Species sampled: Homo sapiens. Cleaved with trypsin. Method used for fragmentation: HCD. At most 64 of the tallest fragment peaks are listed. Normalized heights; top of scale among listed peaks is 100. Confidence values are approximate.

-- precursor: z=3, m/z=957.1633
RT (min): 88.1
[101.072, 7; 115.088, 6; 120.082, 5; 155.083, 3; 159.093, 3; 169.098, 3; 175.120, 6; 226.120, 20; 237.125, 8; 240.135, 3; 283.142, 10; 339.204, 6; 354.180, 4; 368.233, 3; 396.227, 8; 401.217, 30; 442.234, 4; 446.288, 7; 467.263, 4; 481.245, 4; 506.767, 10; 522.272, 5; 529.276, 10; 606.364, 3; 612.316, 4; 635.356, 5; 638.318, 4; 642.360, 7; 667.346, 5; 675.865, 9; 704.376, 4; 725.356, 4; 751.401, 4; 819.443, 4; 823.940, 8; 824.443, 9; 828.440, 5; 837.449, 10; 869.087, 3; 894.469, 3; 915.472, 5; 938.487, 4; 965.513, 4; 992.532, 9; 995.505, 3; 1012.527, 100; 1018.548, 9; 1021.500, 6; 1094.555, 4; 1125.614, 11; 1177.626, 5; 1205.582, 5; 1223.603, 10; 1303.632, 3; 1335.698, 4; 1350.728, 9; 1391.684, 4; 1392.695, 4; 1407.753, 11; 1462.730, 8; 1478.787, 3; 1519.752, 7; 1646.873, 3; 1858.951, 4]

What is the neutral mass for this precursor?
(m/z − 1.00728) × 3 = 2868.468 Da.

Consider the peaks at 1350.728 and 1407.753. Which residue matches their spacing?
For a gap of 57.025, the match is glycine (G), with residue mass 57.021.

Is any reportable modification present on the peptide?
No, there is none to report.

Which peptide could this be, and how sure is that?
1) GSSPLGPAGLGAEEPAAGPQLPSWLQPER [secure]

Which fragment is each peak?
y8: 1012.53
y3: 401.22
internal PQ: 226.12
y9: 1125.61
y12: 1407.75
y4: 529.28
b10: 837.45
y8++: 506.77
internal GPQ: 283.14
b14: 1223.60
y11++: 675.87
y15++ 13C: 824.44
y11: 1350.73
internal GPQL: 396.23
b17: 1462.73
y15++: 823.94
y5: 642.36
imm(Q): 101.07
b18: 1519.75
internal PQL: 339.20
y1: 175.12
y7: 915.47
b8: 667.35
internal PAAGPQ: 522.27
y6: 828.44
b14-H2O: 1205.58
b10-H2O: 819.44
b16 13C: 1392.70
y12++: 704.38
b16: 1391.68
internal PSWLQ: 612.32
internal AGPQ: 354.18
b5: 442.23
b6-H2O: 481.25
internal PAGLGA: 467.26
b13: 1094.56
b12: 965.51
internal PA: 169.10
b11: 894.47
y15: 1646.87
imm(W): 159.09
internal GP: 155.08
internal PAA: 240.14
y13: 1478.79
y8-NH3: 995.51

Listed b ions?
b5, b8, b10, b11, b12, b13, b14, b16, b17 and b18.

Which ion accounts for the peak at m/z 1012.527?
mz=1012.527; ion=y8; description=the last 8 residues (PSWLQPER), charge 1+

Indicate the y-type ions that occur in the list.
y1, y3, y4, y5, y6, y7, y8, y9, y11, y12, y13 and y15.

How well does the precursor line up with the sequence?
Referenced to the computed m/z of 957.1542, the error is +9.6 ppm.